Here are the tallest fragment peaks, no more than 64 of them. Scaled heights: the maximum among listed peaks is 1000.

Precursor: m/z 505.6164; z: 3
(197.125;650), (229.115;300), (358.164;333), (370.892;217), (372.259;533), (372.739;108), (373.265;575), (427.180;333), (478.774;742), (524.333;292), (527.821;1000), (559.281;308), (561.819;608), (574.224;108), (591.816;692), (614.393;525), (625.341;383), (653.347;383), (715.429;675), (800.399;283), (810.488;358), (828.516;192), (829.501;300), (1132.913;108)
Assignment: ESLDEILTEIPKK
Confidence: highly likely, 90%
Competing matches: none
Mods: none; Elemental formula: C67H115N15O24; Monoisotopic mass: 1513.8239 Da; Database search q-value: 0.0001; Source protein: DEAD/DEAH box helicase domain protein (Fjoh_2850, A5FFZ1)
Marked peaks: 715.429 (y6) | 372.259 (y3) | 614.393 (y5) | 427.180 (b4-H2O) | 800.399 (b7) | 828.516 (y7) | 574.224 (b5)

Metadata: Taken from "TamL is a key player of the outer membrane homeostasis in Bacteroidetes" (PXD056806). The sample under study is from Flavobacterium johnsoniae. Sample details: medium: CYE medium. Digestion: trypsin. Measured on timsTOF Pro.